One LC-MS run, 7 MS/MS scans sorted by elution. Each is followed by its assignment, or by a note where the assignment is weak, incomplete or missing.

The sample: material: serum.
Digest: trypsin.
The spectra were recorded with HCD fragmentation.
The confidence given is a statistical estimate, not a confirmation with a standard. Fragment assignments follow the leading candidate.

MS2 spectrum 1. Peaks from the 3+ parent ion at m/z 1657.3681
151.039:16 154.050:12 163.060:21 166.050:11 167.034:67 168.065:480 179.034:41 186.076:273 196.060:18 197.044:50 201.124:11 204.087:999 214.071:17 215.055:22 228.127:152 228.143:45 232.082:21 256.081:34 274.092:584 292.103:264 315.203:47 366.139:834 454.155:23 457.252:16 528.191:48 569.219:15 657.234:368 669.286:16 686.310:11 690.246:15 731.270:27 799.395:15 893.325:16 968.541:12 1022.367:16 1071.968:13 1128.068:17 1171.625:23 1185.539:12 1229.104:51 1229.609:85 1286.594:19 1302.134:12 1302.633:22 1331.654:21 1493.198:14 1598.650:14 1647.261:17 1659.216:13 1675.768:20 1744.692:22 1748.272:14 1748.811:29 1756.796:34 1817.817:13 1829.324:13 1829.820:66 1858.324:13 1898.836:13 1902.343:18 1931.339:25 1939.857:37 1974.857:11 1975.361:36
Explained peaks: {"y3 +PAK": 315.203, "y9": 968.541, "b7": 686.310, "b8 +I": 799.395, "b12": 1185.539, "b13 +T": 1286.594, "y2-NH3": 201.124, "b7-NH3": 669.286, "ox HexNAc-2H2O": 168.065, "ox HexNAc-H2O": 186.076, "ox HexNAc": 204.087, "ox NeuAc-H2O": 274.092, "ox NeuAc": 292.103, "ox HexHexNAc": 366.139, "ox Hex2HexNAc": 528.191, "ox HexHexNAcNeuAc": 657.234, "Y1^2": 1229.104, "Y1+Fuc^2": 1302.134, "Y1^2 M+1": 1229.609, "Y1+Fuc^2 M+1": 1302.633}
Matches:
#1 ADGTVNQIEGEATPVN[Glycan:HexNAc5Hex6Fuc1NeuAc2]LTEPAK [0.90]
Share of listed intensity explained: 78%; Cleavages seen: 5 of 21; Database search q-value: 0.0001

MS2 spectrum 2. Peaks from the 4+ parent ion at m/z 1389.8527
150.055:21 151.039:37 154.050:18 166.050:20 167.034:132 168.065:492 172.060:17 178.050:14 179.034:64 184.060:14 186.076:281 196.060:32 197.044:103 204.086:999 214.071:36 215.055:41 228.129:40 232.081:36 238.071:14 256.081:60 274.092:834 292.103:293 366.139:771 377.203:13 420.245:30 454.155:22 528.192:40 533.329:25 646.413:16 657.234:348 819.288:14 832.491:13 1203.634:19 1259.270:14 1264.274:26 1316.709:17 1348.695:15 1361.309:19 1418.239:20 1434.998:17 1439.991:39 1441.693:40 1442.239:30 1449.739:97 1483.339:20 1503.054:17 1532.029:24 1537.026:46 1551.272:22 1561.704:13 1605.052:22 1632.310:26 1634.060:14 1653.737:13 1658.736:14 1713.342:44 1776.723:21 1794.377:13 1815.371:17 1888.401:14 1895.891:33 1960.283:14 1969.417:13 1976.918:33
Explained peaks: {"y4": 420.245, "y5 +L": 533.329, "y6 +L": 646.413, "y7 +W": 832.491, "y10 +NEQ": 1203.634, "y11 +I": 1316.709, "ox HexNAc-2H2O": 168.065, "ox HexNAc-H2O": 186.076, "ox HexNAc": 204.086, "ox NeuAc-H2O": 274.092, "ox NeuAc": 292.103, "ox HexHexNAc": 366.139, "ox Hex2HexNAc": 528.192, "ox HexHexNAcNeuAc": 657.234, "Y1^2": 1449.739, "Y2^2": 1551.272, "Y3^2": 1632.310, "Y4^2": 1713.342}
Matches:
#1 M[Oxidation]VSHHN[Glycan:HexNAc5Hex6NeuAc3]LTTGATLINEQWLLTTAK [0.90]
Share of listed intensity explained: 77%; Cleavages seen: 6 of 23; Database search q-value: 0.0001

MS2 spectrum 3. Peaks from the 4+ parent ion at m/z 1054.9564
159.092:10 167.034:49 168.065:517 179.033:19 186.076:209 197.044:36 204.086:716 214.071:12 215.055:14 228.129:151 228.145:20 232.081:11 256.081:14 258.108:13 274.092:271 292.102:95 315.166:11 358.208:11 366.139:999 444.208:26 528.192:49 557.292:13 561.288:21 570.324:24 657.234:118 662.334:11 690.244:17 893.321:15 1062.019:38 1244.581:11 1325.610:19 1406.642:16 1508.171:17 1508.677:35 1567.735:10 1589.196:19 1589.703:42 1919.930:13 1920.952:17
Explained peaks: {"y3 +PNK": 358.208, "b3 +SVQ": 315.166, "b4 +E": 444.208, "b5 +I": 557.292, "ox HexNAc-2H2O": 168.065, "ox HexNAc-H2O": 186.076, "ox HexNAc": 204.086, "ox HexHexNAc": 366.139, "ox Hex2HexNAc": 528.192, "Y1^2": 1062.019, "Y3^2": 1244.581, "Y4^2": 1325.610, "Y5^2": 1406.642, "Y0": 1919.930, "int(QE)": 258.108}
Matches:
#1 SVQEIQATFFYFTPNK, glycosylated (about 2296 Da of glycan, composition uncertain), taking the precursor as the M+1 isotope peak [0.90]

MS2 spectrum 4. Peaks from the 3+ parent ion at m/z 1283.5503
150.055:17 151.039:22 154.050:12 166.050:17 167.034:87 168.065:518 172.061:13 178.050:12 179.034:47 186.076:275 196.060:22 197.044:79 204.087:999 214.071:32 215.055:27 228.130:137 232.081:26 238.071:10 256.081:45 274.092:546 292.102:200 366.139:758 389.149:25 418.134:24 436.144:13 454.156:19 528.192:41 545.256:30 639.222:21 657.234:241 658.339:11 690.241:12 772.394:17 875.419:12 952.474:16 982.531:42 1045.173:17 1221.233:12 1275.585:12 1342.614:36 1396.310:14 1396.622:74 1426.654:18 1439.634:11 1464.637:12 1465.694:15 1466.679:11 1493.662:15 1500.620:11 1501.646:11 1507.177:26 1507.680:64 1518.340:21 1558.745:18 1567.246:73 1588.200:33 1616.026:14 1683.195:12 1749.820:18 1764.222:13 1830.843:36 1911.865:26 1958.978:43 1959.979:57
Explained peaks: nothing assigned
Matches: unidentified

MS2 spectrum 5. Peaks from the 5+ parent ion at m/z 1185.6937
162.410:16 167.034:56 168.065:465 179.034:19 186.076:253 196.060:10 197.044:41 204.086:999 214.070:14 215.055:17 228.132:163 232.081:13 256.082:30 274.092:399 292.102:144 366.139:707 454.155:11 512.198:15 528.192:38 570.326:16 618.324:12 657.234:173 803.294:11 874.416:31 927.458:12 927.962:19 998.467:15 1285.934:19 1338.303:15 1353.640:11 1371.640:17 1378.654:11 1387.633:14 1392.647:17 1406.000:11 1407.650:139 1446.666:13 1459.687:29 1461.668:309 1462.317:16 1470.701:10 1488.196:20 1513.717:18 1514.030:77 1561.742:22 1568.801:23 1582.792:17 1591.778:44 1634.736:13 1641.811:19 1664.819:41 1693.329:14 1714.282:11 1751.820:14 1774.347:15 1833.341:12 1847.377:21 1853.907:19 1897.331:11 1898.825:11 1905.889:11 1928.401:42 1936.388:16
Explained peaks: nothing assigned
Matches: none found

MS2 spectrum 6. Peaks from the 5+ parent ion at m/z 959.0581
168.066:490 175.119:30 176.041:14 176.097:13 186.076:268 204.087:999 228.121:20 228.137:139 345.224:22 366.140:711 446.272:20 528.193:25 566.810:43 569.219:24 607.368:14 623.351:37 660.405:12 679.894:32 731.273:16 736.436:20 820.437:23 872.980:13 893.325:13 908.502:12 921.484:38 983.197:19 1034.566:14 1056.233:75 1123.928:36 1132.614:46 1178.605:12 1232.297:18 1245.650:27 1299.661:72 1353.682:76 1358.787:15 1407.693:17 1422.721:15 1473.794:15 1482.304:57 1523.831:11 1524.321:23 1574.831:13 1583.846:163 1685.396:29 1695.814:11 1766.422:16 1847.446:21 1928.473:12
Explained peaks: {"y1 +R": 175.119, "y3 +GL": 345.224, "y4 +T": 446.272, "y6 +TL": 660.405, "y7 +C[Carbamidomethyl]": 820.437, "y8 +T": 921.484, "y9 +L": 1034.566, "b5": 607.368, "b10": 1132.614, "b10^2": 566.810, "b11^2 +L": 623.351, "b12 +L": 1358.787, "b12^2": 679.894, "b13^2 +L": 736.436, "b16^2 +GSE": 872.980, "b17^2 +A": 908.502, "ox HexNAc-2H2O": 168.066, "ox HexNAc-H2O": 186.076, "ox HexNAc": 204.087, "ox HexHexNAc": 366.140, "ox Hex2HexNAc": 528.193, "Y1^3": 1056.233, "Y2^3": 1123.928, "Y0^2": 1482.304, "Y1^2": 1583.846, "Y2^2": 1685.396, "Y3^2": 1766.422, "Y4^2": 1847.446, "Y5^2": 1928.473, "int(NL)": 228.137}
Matches:
#1 LSLHRPALEDLLLGSEAN[Glycan:HexNAc5Hex5]LTC[Carbamidomethyl]TLTGLR via the M+2 peak [0.90]
Share of listed intensity explained: 89%; Cleavages seen: 14 of 26; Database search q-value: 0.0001

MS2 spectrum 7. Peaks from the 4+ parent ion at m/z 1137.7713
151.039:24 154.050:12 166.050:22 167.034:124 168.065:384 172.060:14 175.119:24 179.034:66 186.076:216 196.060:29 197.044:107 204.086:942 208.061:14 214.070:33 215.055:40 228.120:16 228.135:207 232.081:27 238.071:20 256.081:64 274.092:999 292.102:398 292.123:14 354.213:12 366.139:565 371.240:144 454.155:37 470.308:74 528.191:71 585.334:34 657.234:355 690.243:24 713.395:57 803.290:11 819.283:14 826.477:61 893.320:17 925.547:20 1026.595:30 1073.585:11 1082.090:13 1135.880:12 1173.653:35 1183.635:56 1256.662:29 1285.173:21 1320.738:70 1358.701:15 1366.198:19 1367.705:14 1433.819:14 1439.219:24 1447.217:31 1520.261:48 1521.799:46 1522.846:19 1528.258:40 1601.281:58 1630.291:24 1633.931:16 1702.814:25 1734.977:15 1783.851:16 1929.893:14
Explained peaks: {"y1 +R": 175.119, "y3 +PV": 371.240, "y4 +V": 470.308, "y5 +D": 585.334, "y6 +Q": 713.395, "y7 +L": 826.477, "y8 +V": 925.547, "y9 +T": 1026.595, "y10 +F": 1173.653, "y11 +F": 1320.738, "y12 +L": 1433.819, "y14 +LS": 1633.931, "y15 +T": 1734.977, "y3-NH3": 354.213, "ox HexNAc-2H2O": 168.065, "ox HexNAc-H2O": 186.076, "ox HexNAc": 204.086, "ox HexHexNAc": 366.139, "ox Hex2HexNAc": 528.191, "Y0^2": 1082.090, "Y1^2": 1183.635, "Y1+Fuc^2": 1256.662, "Y2^2": 1285.173, "Y3^2": 1366.198, "Y4^2": 1447.217, "Y5^2": 1528.258}
Matches:
#1 VSNQTLSLFFTVLQDVPVR plus an N-glycan near 2385 Da; its composition is open [0.90]